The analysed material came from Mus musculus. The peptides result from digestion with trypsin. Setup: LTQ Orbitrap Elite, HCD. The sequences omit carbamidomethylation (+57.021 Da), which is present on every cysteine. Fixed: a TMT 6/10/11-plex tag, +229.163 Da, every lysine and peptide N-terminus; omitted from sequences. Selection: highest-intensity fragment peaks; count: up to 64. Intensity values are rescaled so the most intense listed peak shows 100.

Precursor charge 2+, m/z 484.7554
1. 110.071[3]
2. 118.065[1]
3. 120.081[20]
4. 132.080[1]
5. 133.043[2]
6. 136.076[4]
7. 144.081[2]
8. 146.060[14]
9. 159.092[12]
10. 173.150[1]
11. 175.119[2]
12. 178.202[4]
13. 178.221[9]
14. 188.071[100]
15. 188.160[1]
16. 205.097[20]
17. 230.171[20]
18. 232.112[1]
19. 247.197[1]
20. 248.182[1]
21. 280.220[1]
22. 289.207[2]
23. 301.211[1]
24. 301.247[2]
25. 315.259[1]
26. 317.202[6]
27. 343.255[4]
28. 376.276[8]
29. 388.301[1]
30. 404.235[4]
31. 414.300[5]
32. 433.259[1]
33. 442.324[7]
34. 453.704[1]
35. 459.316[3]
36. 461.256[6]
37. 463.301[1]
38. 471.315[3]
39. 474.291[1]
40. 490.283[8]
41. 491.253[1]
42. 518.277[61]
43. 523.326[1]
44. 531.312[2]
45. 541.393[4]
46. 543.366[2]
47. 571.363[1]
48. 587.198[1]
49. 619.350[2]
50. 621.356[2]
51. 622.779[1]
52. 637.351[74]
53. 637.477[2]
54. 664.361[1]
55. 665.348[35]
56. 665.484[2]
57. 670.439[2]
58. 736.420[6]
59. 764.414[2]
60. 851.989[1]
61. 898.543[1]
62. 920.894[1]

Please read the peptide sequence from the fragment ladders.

The precursor is at m/z 484.7554, its charge is 2+, and its neutral mass is 967.496 Da.

b fragments, read from the N-terminus, starting with one proton (1.007):
b1 317.202: +316.195 = S with the terminal +229.16
b2 404.235: +87.033 = S
b3 461.256: +57.021 = G
b4 518.277: +57.021 = G
b5 665.348: +147.071 = F
b6 764.414: +99.066 = V
From the end of the b ladder to the whole peptide (MH+, less water): 186.08 = W

Record: peptide SSGGFVW, matched; mass 967.497 Da, calculated.

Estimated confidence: 98%
Fragment matches: 120.081 [imm F]; 159.092 [imm W]; 205.097 [y1]; 230.171 [tag ion]; 289.207 [a1]; 317.202 [b1]; 404.235 [b2]; 433.259 [a3]; 461.256 [b3]; 490.283 [a4]; 518.277 [b4]; 637.351 [a5]; 665.348 [b5]; 736.420 [a6]; 764.414 [b6]